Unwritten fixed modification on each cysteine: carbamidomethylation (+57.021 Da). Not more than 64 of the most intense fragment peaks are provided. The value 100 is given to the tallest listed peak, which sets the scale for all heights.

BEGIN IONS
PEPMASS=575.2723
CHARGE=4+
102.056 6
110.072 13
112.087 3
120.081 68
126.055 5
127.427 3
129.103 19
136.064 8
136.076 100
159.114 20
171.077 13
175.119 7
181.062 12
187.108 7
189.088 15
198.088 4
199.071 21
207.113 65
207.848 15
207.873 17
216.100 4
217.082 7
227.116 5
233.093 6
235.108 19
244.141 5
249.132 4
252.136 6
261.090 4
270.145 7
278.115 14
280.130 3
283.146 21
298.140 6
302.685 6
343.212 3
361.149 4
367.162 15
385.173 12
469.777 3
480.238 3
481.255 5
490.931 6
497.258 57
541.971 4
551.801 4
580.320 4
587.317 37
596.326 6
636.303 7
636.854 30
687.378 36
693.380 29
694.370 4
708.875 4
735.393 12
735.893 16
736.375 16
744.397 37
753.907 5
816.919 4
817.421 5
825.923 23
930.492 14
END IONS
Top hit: ESVSFYNTVSRPAS[Phospho]PVGGHRA, probability 95%
Elemental formula: C96H149N30O34P; Stretches of unproven order: E1-S2, V3-V9, S10-S14, G17-A21
Identified fragments: 136.076 [imm Y], 120.081 [imm F], 207.113 [internal-SF-CO], 497.258 [y5], 744.397 [y15-H3PO4++], 587.317 [y12-H3PO4++], 687.378 [y14-H3PO4++], 636.854 [y13-H3PO4++], 693.380 [y7], 825.923 [y16-H3PO4++], 199.071 [b2-H2O], 159.114 [internal-SV-CO], 235.108 [internal-SF], 189.088 [a2], 278.115 [internal-YN], 930.492 [y10-H3PO4], 110.072 [imm H], 385.173 [b4-H2O], 636.303 [y12++], 187.108 [internal-SV], 217.082 [b2], 102.056 [a1], 596.326 [y6], 298.140 [b3-H2O], 244.141 [internal-SR], 216.100 [internal-NT], 198.088 [internal-NT-H2O], 249.132 [y5++], 112.087 [imm R-NH3], 343.212 [internal-VSR], 480.238 [y5-NH3]

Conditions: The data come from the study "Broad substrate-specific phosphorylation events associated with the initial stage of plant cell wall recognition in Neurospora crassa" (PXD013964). Material from Neurospora crassa was analysed. Experimental condition: strain: FGSC 2489; genotype: wild type; medium: Vogel's salts, pre-grown on 2% sucrose; treatment: D-galacturonic acid + L-rhamnose; dose: 1 mM each; time: 2 minute; extract: IMAC phosphopeptide enrichment. Data were collected on Q Exactive.